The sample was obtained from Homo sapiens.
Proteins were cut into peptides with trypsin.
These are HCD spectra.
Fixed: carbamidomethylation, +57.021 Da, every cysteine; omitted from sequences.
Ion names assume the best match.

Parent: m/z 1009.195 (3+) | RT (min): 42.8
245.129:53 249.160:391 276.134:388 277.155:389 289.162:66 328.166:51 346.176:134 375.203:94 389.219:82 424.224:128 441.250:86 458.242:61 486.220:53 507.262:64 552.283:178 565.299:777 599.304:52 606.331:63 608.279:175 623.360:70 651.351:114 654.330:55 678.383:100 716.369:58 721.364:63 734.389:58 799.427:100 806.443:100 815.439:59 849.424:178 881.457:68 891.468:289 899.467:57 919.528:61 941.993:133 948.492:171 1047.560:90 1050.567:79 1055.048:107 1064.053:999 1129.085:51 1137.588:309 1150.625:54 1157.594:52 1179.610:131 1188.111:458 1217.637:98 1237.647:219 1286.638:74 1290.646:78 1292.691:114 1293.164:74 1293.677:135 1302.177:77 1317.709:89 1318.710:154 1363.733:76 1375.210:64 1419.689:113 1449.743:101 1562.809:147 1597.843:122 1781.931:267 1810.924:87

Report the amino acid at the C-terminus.
Lysine, symbol K.

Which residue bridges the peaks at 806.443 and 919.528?
The peaks are 113.085 apart, matching leucine or isoleucine (L/I) with residue mass 113.084.

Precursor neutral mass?
Neutral mass: 3024.563 Da; formula: (m/z − 1.00728) × 3.

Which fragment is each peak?
565.299 → y5
678.383 → y6 +I
806.443 → y7 +Q
919.528 → y8 +I
1050.567 → y9 +M
1179.610 → y10 +E
1292.691 → y11 +L
1363.733 → y12 +A
1597.843 → y14 +PH
799.427 → y14^2+
1781.931 → y16 +PS
891.468 → y16^2+
941.993 → y17^2+ +T
1064.053 → y19^2+ +PF
1137.588 → y20^2+ +F
1188.111 → y21^2+ +T
1237.647 → y22^2+ +V
1375.210 → y24^2+ +FQ
277.155 → b2 +YL
424.224 → b3 +F
552.283 → b4 +Q
651.351 → b5 +V
899.467 → b7 +TF
1055.048 → y19-18^2+
1293.164 → y23-17^2+
734.389 → b6-18
881.457 → b7-18
249.160 → a2
623.360 → a5
245.129 → int(FP)
276.134 → int(FQ)
328.166 → int(TFP-18)
346.176 → int(TFP)
375.203 → int(FQV)
389.219 → int(LFQ)
1293.677 → y23-17^2+ 13C

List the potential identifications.
* YLFQVTFPFTPSPHALEMIQIPSSFK 99%

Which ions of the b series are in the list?
b2, b3, b4, b5 and b7.

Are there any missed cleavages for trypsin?
Missed sites: 0.

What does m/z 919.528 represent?
The identity of the m/z 919.528 peak is y8: the last 8 residues (IQIPSSFK), charge 1+.